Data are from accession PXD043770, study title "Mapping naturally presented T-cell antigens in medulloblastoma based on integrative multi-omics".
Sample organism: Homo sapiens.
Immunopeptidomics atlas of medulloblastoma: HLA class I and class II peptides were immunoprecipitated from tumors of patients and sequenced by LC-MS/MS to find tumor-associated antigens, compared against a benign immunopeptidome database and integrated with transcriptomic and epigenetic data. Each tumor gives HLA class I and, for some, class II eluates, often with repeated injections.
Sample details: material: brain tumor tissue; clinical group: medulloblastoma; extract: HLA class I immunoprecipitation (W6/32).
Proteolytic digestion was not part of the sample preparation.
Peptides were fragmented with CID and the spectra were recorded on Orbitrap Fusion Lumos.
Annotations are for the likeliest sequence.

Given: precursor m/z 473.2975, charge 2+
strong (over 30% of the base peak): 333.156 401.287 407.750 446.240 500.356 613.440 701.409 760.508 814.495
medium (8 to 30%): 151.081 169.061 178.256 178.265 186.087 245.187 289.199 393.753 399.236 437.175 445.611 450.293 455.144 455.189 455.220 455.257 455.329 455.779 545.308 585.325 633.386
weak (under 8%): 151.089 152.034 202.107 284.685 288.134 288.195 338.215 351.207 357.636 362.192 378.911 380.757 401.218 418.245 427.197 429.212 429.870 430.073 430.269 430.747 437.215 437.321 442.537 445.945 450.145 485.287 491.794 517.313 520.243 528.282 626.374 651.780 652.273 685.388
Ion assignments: y2 at 245.187; y3 at 401.287; y4 at 500.356; y5 at 613.440; y6 at 760.508; y6²⁺ at 380.757; b2 at 186.087; b3 at 333.156; b4 at 446.240; b5 at 545.308; b6 at 701.409; b6²⁺ at 351.207; b7 at 814.495; b7²⁺ at 407.750; b2-NH3 at 169.061; b4-NH3 at 429.212; b5-NH3 at 528.282; b7-NH3²⁺ at 399.236; a4 at 418.245; a5 at 517.313
Matches:
1. GQFLVRII: near certain
Modifications: none
Elemental formula: C45H76N12O10
Calculated mass: 944.5807 Da
Intensity explained: 62%
Backbone bonds with an ion: 6 of 7
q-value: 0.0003
Protein match: Guanylate cyclase soluble subunit beta-1 (GUCY1B1, Q02153)
Location: 35-42
Residues the ladder does not order: G1-Q2